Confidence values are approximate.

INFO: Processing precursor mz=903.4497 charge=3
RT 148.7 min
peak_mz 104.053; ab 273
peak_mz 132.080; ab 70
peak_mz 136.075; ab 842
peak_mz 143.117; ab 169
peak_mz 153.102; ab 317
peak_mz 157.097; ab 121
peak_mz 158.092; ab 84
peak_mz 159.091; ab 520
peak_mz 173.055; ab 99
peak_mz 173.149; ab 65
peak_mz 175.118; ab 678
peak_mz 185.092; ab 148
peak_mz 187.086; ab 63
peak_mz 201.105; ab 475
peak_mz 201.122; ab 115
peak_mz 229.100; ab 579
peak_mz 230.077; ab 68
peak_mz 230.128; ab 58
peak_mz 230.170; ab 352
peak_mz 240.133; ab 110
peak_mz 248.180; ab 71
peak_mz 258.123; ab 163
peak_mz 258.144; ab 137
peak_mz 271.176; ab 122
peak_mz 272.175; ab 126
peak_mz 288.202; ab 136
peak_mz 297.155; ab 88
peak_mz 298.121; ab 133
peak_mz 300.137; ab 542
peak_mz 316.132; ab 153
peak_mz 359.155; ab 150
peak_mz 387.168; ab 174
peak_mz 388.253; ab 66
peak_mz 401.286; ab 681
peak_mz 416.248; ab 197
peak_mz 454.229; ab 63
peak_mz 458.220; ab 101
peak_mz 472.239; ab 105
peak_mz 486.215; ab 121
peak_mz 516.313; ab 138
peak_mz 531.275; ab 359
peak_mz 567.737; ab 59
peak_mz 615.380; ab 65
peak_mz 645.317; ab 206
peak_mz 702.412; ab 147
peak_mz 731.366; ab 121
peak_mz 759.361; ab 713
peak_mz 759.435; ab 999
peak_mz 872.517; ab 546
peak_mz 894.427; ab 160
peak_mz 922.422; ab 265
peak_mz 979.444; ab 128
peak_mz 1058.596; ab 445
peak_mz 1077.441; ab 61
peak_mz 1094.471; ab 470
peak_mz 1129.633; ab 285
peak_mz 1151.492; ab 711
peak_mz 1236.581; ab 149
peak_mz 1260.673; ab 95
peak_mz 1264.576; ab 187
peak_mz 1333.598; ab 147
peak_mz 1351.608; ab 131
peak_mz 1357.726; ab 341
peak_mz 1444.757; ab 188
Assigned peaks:
y7	759.435
Y immonium	136.075
b4	759.361
b8	1151.492
y3	401.286
y1	175.118
internal PM	229.100
y8	872.517
internal PMA	300.137
W immonium	159.091
internal PM-28	201.105
b7	1094.471
y9	1058.596
b2	531.275
intact tag	230.170
y12	1357.726
y10	1129.633
M immonium	104.053
b5	922.422
b3	645.317
b1	416.248
y13	1444.757
b9	1264.576
internal SPMA	387.168
internal AW	258.123
a5	894.427
internal SPM	316.132
internal GSVD	359.155
a9	1236.581
internal SP	185.092
y6	702.412
b10-18	1333.598
y4	516.313
internal GIS	258.144
y2	288.202
internal SPM-18	298.121
b10	1351.608
b6	979.444
y2-17	271.176
internal SP-28	157.097
a4	731.366
internal PMAW	486.215
internal IS	201.122
internal GIS-18	240.133
internal GD	173.055
y11	1260.673
y1-17	158.092
internal DN	230.077
a1	388.253
y5	615.380
b7-17	1077.441
internal AW-28	230.128
Top hit: [+229.1629]-WDNNYGDGISPMAWIGSVDILR
Confidence: confident
Elemental formula: C119[13C]4H183N30[15N]O36S
Mass error: +0.2 ppm
Backbone bonds with an ion: 21 of 21
Organism: Mus musculus

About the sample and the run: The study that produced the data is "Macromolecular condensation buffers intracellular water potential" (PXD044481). Species sampled: Mus musculus. Sample conditions: material: primary lung fibroblasts; tmt channels: control, hypoosmotic, hyperosmotic, low temperature, high temperature (duplicates) mixed in one run. Protease for the digest: trypsin. Run on Q Exactive, fragmented with HCD.